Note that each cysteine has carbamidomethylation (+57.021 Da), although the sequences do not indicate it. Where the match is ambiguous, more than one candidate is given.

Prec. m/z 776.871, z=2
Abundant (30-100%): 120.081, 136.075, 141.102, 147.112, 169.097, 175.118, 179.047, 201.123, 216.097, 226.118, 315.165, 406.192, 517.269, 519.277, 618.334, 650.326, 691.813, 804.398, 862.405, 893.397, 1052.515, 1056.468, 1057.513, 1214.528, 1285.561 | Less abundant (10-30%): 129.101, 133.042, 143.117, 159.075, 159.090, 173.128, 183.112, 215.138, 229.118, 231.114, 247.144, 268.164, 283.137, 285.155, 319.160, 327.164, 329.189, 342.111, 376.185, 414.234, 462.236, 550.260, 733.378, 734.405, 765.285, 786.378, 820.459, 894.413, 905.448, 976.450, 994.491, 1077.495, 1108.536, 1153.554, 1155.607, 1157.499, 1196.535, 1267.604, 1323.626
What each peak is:
  147.112 y1 +K
  319.160 y3 +GD
  406.192 y4 +S
  519.277 y5 +I
  618.334 y6 +V
  733.378 y7 +D
  893.397 y8 +C
  1056.468 y9 +Y
  1157.499 y10 +T
  1214.528 y11 +G
  1285.561 y12 +A
  691.813 y13^2+ +P
  268.164 b3 +GLP
  129.101 y1-H2O
  1196.535 y11-H2O
  143.117 a2
  226.118 PAG internal
  327.164 PAGT internal
  133.042 immonium C(cam)
  136.075 immonium Y
Peptide: GLPAGTYCDVISGDK - almost certain, 99%
Theoretical neutral mass: 1551.7239 Da; Explained intensity: 41%; Bond coverage: 12 of 14; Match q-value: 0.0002; Observed mass: 1551.727 Da; Stretches of unproven order: G1-L2, G13-D14

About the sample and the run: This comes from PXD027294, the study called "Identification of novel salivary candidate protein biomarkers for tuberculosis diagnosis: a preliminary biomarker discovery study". Sample species: Homo sapiens. Proteins were digested with trypsin. Peptides were fragmented with HCD and the spectra were recorded on Q Exactive.